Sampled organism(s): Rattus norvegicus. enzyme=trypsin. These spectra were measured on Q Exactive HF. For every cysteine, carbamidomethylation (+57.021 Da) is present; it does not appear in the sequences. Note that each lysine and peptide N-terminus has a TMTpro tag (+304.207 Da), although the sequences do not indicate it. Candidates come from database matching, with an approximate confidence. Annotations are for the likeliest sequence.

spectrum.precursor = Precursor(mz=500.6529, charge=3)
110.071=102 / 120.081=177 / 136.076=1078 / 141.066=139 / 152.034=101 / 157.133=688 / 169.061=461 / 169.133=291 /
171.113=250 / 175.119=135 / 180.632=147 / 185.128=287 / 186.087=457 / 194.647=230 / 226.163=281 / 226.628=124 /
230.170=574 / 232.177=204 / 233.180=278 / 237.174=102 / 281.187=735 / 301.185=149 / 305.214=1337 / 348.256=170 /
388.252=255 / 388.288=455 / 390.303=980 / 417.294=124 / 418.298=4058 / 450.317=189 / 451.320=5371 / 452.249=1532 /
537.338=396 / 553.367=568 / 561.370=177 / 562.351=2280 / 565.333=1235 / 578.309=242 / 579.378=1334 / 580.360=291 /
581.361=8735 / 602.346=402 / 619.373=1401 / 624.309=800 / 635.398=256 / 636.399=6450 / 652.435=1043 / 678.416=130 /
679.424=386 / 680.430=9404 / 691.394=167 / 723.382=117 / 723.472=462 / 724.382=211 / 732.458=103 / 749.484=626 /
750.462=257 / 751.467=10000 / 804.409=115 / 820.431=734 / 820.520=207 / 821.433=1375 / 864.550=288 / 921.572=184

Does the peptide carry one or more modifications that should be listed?
No reportable modification.

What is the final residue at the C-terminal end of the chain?
K = lysine.

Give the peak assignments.
y(1) = 451.320 | y(1) 2+ = 226.163 | y(2) = 579.378 | y(3) = 636.399 | y(4) = 749.484 | y(5) = 820.520 | b(1) = 418.298 | b(2) = 581.361 | b(3) = 680.430 | b(4) = 751.467 | b(5) = 864.550 | b(6) = 921.572 | y(2)-H2O = 561.370 | y(2)-NH3 = 562.351 | y(3)-NH3 = 619.373 | y(4)-NH3 = 732.458 | a(1) = 390.303 | a(2) = 553.367 | a(3) = 652.435 | a(4) = 723.472 | int AI-CO = 157.133 | int VA = 171.113 | int AI = 185.128 | int GQ = 186.087 | imm Y = 136.076 | whole tag = 305.214

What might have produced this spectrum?
IYVAIGQK [99%]

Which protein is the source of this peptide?
ATP synthase F(1) complex subunit alpha, mitochondrial (Atp5f1a, P15999), residues 245 to 252 (other genes whose proteins hold it: 1).

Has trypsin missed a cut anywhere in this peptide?
The peptide contains none.

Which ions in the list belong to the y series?
y1, y2, y3, y4 and y5.